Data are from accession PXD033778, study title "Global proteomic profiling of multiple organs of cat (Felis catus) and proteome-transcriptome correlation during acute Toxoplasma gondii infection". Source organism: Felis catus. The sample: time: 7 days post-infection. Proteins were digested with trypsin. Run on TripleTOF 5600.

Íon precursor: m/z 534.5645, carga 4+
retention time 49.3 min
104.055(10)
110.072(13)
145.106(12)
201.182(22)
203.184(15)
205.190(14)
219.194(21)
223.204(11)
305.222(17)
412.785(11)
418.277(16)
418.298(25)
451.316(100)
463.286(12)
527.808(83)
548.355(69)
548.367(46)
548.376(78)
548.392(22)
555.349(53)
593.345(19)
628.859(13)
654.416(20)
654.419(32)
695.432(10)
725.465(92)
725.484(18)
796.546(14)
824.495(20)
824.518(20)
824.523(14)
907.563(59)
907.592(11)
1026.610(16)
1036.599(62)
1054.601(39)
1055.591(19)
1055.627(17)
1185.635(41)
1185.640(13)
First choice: [iTRAQ8plex]-IHVAVTEMAALFPK[iTRAQ8plex]
Match confidence: 99%
Alternative assignments: none
Modified residues: an iTRAQ 8-plex tag on the N-terminus and an iTRAQ 8-plex tag on K14 | Calculated mass: 2134.2434 Da | Precursor mass error: -6.8 ppm | Intensity explained: 59% | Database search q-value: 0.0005
Interpreted peaks: {"451.316": "y1", "725.465": "b4", "527.808": "b7²⁺", "1036.599": "b7-H2O", "907.563": "b6-H2O", "555.349": "b2", "548.367": "y2", "1054.601": "b7", "654.419": "b3", "418.298": "b1", "593.345": "b8²⁺", "1026.610": "a7", "824.523": "b5", "1185.640": "b8", "110.072": "H immonium", "628.859": "b9²⁺", "463.286": "b6²⁺", "104.055": "M immonium", "695.432": "y3"}